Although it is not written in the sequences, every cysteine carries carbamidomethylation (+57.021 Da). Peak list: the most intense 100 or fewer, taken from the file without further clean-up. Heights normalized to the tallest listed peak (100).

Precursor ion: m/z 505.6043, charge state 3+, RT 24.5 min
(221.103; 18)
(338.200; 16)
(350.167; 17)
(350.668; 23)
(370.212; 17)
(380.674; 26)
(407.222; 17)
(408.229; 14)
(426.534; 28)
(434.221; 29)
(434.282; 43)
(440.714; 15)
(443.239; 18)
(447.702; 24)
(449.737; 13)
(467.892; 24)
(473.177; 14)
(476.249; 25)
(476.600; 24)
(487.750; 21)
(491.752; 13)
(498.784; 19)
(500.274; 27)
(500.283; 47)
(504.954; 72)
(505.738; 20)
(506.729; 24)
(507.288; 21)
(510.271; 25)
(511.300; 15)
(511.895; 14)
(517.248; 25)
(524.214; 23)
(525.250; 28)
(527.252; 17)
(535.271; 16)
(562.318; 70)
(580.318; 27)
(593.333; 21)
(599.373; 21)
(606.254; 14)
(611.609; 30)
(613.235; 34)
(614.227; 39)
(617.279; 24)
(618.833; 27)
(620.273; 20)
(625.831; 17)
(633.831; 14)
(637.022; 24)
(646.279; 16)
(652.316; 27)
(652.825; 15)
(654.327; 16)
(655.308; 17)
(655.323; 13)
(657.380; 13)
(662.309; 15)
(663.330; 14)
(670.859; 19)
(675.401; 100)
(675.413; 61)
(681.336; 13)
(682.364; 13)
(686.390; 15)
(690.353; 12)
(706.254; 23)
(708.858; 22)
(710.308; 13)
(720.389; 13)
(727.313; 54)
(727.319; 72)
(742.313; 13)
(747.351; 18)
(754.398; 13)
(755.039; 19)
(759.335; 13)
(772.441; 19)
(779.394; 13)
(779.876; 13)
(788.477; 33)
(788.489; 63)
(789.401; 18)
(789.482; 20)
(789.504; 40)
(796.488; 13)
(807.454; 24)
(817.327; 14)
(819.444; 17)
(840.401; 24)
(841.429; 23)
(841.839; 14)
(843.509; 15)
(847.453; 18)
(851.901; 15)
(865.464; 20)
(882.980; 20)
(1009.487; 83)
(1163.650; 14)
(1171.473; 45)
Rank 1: STHACGILLETGKK
Certainty: strong, 90%
Formula: C64H111N19O21S; Calculated monoisotopic mass: 1513.7923 Da; Precursor error: -0.8 ppm; Intensity explained: 16%; Backbone bonds with an ion: 4 of 13
Fragment assignments:
| m/z | ion |
|---|---|
| 562.318 | y5 |
| 675.401 | y6 |
| 338.200 | y6++ |
| 788.489 | y7 |
| 614.227 | b6 |
| 727.319 | b7 |
| 840.401 | b8 |
| 657.380 | y6-H2O |

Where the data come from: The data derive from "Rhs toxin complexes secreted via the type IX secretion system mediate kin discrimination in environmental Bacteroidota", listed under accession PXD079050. This one is from Chryseobacterium nematophagum. The sample: material: culture supernatant (secreted proteins); time: overnight culture; extract: TCA precipitation. Proteolysis: trypsin. The instrument used was timsTOF HT.